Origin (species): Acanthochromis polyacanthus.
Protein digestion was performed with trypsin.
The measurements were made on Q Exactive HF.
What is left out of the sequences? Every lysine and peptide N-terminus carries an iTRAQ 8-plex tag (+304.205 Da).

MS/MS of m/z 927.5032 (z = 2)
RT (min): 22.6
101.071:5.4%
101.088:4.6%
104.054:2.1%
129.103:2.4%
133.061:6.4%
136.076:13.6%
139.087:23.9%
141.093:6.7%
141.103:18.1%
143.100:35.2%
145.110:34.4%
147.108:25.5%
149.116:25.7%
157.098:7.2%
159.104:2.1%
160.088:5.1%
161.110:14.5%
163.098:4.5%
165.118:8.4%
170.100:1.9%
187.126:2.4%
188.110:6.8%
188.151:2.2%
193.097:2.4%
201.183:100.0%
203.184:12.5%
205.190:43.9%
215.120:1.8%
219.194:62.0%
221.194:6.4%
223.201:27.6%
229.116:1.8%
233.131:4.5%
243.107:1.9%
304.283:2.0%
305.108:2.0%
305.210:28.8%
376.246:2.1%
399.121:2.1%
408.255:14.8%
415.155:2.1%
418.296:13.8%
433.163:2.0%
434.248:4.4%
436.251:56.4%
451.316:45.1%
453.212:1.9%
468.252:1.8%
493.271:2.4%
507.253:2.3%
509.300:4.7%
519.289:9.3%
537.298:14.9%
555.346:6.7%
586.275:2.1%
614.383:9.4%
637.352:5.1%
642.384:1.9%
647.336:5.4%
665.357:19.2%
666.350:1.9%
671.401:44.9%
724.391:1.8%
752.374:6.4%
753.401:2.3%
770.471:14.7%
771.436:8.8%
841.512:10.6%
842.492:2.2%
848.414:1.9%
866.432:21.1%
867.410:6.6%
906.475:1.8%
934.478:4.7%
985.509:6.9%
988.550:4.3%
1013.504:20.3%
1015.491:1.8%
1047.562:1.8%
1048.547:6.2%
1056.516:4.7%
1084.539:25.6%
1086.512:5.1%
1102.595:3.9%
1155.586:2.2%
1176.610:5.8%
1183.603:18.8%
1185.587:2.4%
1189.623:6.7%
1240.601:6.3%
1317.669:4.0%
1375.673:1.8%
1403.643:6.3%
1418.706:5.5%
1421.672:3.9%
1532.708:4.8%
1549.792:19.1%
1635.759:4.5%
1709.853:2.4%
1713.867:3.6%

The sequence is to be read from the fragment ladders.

Taking the precursor at m/z 927.5032 with its charge of 2+, we get a neutral mass of 1852.992 Da.

y-ion ladder, read starting at the C-terminus, from H2O plus a proton (19.018):
y1 451.316: +432.298 = K(+304.21)
y2 614.383: +163.067 = Y
y3 671.401: +57.018 = G
y4 770.471: +99.070 = V
y5 841.512: +71.041 = A
From the final y ion to the whole peptide (MH+): 1012.49 = unidentified residues

b ions read from the N-terminal end; the starting point is a proton (1.007):
b1 436.251: +435.244 = M with the terminal +304.21
b2 537.298: +101.047 = T
b3 665.357: +128.059 = Q
b5 866.432: +201.075 = perhaps N + S (order unknown)
b6 1013.504: +147.072 = F
b7 1084.539: +71.035 = A
b8 1183.603: +99.064 = V
From the last b ion to the whole peptide (MH+ - H2O): 652.39 = unidentified residues

Combined: MTQ<gap 201.075>FAVGYK. These steps give only the mass of each gap.

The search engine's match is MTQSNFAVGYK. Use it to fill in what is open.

201.075: SN, 201.075 by calculation
The peptide's calculated mass is 1852.997 Da.

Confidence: firm
Annotation: [(101.071, "immonium Q"), (104.054, "immonium M"), (136.076, "immonium Y"), (305.210, "cleaved tag"), (408.255, "a1"), (436.251, "b1"), (451.316, "y1"), (509.300, "a2"), (519.289, "b2-H2O"), (537.298, "b2"), (614.383, "y2"), (665.357, "b3"), (671.401, "y3"), (770.471, "y4"), (841.512, "y5"), (848.414, "b5-H2O"), (866.432, "b5"), (985.509, "a6"), (1013.504, "b6"), (1084.539, "b7"), (1183.603, "b8")]